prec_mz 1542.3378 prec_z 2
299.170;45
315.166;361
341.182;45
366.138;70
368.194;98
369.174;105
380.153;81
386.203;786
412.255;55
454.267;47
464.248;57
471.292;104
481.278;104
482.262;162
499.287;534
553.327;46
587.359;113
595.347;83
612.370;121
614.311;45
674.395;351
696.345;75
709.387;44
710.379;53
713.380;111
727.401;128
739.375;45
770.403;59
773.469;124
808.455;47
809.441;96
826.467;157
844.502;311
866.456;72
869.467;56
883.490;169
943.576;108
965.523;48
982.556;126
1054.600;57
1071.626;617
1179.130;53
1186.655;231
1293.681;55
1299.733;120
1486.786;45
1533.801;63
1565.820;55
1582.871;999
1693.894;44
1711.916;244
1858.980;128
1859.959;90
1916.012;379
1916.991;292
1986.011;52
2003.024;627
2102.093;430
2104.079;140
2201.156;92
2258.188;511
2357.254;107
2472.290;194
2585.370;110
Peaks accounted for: {"y(14)": 1582.87, "b(4)": 386.20, "y(18)": 2003.02, "y(10)": 1071.63, "b(5)": 499.29, "y(21)": 2258.19, "y(19)": 2102.09, "y(17)": 1916.01, "b(3)": 315.17, "y(6)": 674.40, "y(8)": 844.50, "y(15)": 1711.92, "y(11)": 1186.66, "y(23)": 2472.29, "b(9)": 883.49, "b(5)-NH3": 482.26, "b(8)": 826.47, "y(16)": 1858.98, "b(7)": 727.40, "b(10)": 982.56, "y(7)": 773.47, "b(6)": 612.37, "y(12)": 1299.73, "y(5)": 587.36, "y(24)": 2585.37, "y(9)": 943.58, "y(22)": 2357.25, "b(4)-NH3": 369.17, "b(5)-H2O": 481.28, "a(5)": 471.29, "b(4)-H2O": 368.19, "b(8)-NH3": 809.44, "y(20)": 2201.16, "b(6)-NH3": 595.35, "b(9)-NH3": 866.46, "parent-NH3^2": 1533.80, "y(10)-NH3": 1054.60, "int(NLAI)": 412.26, "y(22)^2": 1179.13, "b(7)-NH3": 710.38, "y(18)-NH3": 1986.01, "b(10)-NH3": 965.52, "b(8)-H2O": 808.46, "int(NLA)": 299.17, "int(PWLDQV)": 739.38, "b(7)-H2O": 709.39, "y(15)-H2O": 1693.89}
Peptide: SNLAIIDVGVVSGFEPWLDQVAVSGNLKR [0.99]
Molecular formula: C139H223N37O42
Calculated mass: 3082.6451 Da
Precursor error: +5.2 ppm
Explained intensity: 88%
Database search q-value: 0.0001
From protein: Alpha-macroglobulin receptor-binding domain-containing protein (DPMN_108714, A0A9D4K9B6)
Organism: Dreissena polymorpha
Neutral mass: 3082.661 Da
Residues whose order the peaks leave open: S1-L3, P16-W17, G25-R29

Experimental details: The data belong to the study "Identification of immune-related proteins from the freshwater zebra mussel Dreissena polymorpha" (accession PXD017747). Origin (species): Dreissena polymorpha. The sample was digested using trypsin. The spectra were recorded on Q Exactive HF.